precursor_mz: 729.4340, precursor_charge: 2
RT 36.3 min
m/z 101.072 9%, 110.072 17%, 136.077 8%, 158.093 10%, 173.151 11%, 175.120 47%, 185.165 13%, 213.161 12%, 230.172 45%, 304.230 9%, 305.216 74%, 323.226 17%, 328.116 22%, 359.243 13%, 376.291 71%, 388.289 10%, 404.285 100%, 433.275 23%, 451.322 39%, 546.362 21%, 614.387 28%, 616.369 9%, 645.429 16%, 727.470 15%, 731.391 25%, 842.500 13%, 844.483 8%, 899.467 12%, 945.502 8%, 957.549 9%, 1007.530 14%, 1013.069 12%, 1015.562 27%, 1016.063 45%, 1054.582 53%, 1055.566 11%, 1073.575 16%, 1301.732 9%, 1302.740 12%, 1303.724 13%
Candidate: [TMTpro]-VPDDIYK[TMTpro], probability 0.99
Formula: C55[13C]14H110N10[15N]4O19; Calculated monoisotopic mass: 1456.8423 Da; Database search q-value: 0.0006; Source protein: 26S proteasome non-ATPase regulatory subunit 2 (Psmd2, Q8VDM4); Residues: 344-350; Measured neutral mass: 1456.853 Da; Residues the ladder does not order: P2-D3
Ion assignments: 136.077 (Y immonium); 305.216 (cleaved tag); 328.116 (internal PDD); 376.291 (a1); 404.285 (b1); 451.322 (y1); 614.387 (y2); 616.369 (b3); 727.470 (y3); 731.391 (b4); 842.500 (y4); 844.483 (b5); 1007.530 (b6); 1054.582 (y6)

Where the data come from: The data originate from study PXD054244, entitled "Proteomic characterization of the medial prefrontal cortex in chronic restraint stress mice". The sample was prepared from Mus musculus. Sample conditions: material: medial prefrontal cortex. The digest was prepared with trypsin. The measurements were made on Orbitrap Fusion Lumos.